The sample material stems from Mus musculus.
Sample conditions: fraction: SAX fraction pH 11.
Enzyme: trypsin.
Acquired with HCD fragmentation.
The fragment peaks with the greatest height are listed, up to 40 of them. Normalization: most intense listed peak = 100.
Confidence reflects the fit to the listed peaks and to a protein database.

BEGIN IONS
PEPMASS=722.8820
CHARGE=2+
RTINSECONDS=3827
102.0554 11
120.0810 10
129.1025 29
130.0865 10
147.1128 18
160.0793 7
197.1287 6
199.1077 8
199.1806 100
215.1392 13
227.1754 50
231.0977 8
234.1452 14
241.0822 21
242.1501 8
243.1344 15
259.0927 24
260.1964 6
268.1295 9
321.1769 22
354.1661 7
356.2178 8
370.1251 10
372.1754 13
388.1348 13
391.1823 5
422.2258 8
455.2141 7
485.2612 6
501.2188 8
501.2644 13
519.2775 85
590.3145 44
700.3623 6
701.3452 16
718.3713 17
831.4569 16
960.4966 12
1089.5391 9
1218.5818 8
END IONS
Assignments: y1+ +K at 147.11, y2+ +S at 234.15, y3+ +S at 321.18, y4+ +T at 422.23, y5+ +P at 519.28, y6+ +A at 590.31, y7+ +Q at 718.37, y8+ +I at 831.46, y9+ +E at 960.50, y10+ +E at 1089.54, y11+ +E at 1218.58, b2+ +LL at 227.18, b3+ +E at 356.22, b4+ +E at 485.26, y1-H2O+ at 129.10, y1-NH3+ at 130.09, y5-H2O+ at 501.26, y7-H2O+ at 700.36, y7-NH3+ at 701.35, a2+ at 199.18, PT internal at 199.11, LE-CO internal at 215.14, EE-CO internal at 231.10, EE-H2O internal at 241.08, IQ internal at 242.15, LE internal at 243.13, EE internal at 259.09, LEE-H2O internal at 354.17, EEE-H2O internal at 370.13, LEE internal at 372.18, EEE internal at 388.13, LEEE internal at 501.22, imm. E at 102.06
Possible peptides:
1. LLEEEIQAPTSSK (0.99)
PTMs: none; Calculated monoisotopic mass: 1443.7457 Da; Share of listed intensity explained: 93%; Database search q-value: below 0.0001; Protein: RNA polymerase II-associated factor 1 homolog (Paf1, Q8K2T8); Order taken from the database: none